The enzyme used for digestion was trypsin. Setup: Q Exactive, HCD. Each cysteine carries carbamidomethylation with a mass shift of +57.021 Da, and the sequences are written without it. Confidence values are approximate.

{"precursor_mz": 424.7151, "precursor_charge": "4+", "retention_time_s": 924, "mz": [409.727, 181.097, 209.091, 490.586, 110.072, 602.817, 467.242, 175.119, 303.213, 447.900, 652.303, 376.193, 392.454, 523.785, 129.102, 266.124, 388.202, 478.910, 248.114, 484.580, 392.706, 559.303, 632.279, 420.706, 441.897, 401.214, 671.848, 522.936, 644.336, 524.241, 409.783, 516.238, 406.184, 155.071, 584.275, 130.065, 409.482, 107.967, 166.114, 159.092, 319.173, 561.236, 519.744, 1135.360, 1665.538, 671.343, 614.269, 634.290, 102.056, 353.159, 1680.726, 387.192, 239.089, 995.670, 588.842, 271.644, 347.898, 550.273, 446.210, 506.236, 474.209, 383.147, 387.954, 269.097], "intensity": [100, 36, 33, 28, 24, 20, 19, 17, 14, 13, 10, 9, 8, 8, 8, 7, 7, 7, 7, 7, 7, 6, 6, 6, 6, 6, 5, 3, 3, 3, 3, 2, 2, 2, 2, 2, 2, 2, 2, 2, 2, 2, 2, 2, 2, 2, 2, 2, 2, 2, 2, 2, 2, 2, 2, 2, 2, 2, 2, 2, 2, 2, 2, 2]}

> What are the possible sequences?
- EPGAHSALDTREEKR	0.99

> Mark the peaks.
175.119 (y1), 303.213 (y2), 409.727 (y6 2+), 467.242 (y7 2+), 523.785 (y8 2+), 559.303 (y9 2+), 602.817 (y10 2+), 671.343 (y11 2+), 447.900 (y11 3+), 490.586 (y13 3+), 522.936 (y14 3+), 392.454 (y14 4+), 401.214 (y6-NH3 2+), 209.091 (b2-H2O), 474.209 (b5-H2O), 561.236 (b6-H2O), 632.279 (b7-H2O), 102.056 (a1), 266.124 (int(GAH)), 353.159 (int(GAHS)), 516.238 (int(TREE)), 110.072 (immonium H), 392.706 (y14 4+ iso1)